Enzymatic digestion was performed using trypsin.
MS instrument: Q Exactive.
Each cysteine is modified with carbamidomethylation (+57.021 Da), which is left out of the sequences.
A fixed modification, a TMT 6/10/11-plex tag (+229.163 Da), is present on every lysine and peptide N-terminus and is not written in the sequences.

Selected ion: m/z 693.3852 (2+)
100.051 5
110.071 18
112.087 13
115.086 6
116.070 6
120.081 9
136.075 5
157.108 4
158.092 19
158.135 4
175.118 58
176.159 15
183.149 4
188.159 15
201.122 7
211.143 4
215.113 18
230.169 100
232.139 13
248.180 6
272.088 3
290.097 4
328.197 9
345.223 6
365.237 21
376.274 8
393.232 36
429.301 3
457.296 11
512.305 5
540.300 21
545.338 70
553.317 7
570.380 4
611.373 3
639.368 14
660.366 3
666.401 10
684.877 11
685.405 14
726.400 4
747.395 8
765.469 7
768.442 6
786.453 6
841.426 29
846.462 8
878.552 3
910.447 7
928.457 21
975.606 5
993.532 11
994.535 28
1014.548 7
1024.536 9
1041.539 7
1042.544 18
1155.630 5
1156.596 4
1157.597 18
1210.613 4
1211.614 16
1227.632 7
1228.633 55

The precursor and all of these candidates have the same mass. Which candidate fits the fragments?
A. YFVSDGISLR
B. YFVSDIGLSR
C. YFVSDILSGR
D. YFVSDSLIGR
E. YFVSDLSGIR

YFVSDSLIGR, choice D.

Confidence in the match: almost certain
Peak assignments:
- y1, 175.118
- y2, 232.139
- y3, 345.223
- y5, 545.338
- y6, 660.366
- y7, 747.395
- y8, 846.462
- y9, 993.532
- b1, 393.232
- b2, 540.300
- b3, 639.368
- b4, 726.400
- b5, 841.426
- b6, 928.457
- b7, 1041.539
- y1-H2O, 157.108
- y1-NH3, 158.092
- y2-NH3, 215.113
- y3-NH3, 328.197
- b6-H2O, 910.447
- a1, 365.237
- a2, 512.305
- a3, 611.373
- int SL, 201.122
- int SDS-H2O, 272.088
- int SDS, 290.097
- imm(R-NH3), 112.087
- imm(F), 120.081
- imm(Y), 136.075
- tag ion, 230.169